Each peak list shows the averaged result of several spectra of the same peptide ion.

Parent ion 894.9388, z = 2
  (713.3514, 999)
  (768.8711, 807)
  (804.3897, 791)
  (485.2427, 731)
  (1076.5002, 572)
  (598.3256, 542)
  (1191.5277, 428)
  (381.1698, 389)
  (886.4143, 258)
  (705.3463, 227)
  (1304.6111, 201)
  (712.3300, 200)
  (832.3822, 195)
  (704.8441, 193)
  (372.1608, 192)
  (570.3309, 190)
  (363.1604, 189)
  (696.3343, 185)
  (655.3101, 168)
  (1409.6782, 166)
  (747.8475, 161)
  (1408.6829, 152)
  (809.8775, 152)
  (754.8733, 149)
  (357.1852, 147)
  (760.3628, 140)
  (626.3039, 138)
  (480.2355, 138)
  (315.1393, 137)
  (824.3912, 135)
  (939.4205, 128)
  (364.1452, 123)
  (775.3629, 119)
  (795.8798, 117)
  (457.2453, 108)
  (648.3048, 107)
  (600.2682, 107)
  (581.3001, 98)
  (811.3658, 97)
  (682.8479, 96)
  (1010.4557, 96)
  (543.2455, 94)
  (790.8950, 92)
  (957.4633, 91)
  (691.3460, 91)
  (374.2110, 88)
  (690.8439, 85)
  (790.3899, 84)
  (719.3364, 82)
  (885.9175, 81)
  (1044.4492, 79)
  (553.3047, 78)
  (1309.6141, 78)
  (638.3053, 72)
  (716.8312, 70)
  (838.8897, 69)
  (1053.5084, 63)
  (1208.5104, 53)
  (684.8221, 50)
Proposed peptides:
- IGWQIDPFGHSAVQAY - 0.99
Monoisotopic mass: 1787.8631 Da
Share of listed intensity explained: 78%
Bonds covered: 12 of 15
Residues whose order the peaks leave open: I1-G2, P7-F8, S11-A12
Annotated peaks:
y_3: 381.1698
y_4: 480.2355
y_6: 638.3053
y_7: 775.3629
y_8: 832.3822
y_10: 1076.5002
y_11: 1191.5277
y_12: 1304.6111
y_13 2+: 716.8312
y_14 2+: 809.8775
b_3: 357.1852
b_4: 485.2427
b_5: 598.3256
b_6: 713.3514
b_8: 957.4633
b_12: 1309.6141
b_12 2+: 655.3101
b_13: 1408.6829
b_13 2+: 704.8441
b_14 2+: 768.8711
b_15 2+: 804.3897
y_3-H2O: 363.1604
y_3-NH3: 364.1452
b_5-NH3: 581.3001
b_14-NH3 2+: 760.3628
b_15-NH3 2+: 795.8798
a_4: 457.2453
a_5: 570.3309
prec-H2O 2+: 885.9175
prec-NH3 2+: 886.4143
internal WQ: 315.1393
internal GWQ: 372.1608
internal WQID: 543.2455
b_13 2+ iso1: 705.3463
b_13 iso1: 1409.6782

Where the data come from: Biological source: Zea mays. Peptides were fragmented with CID.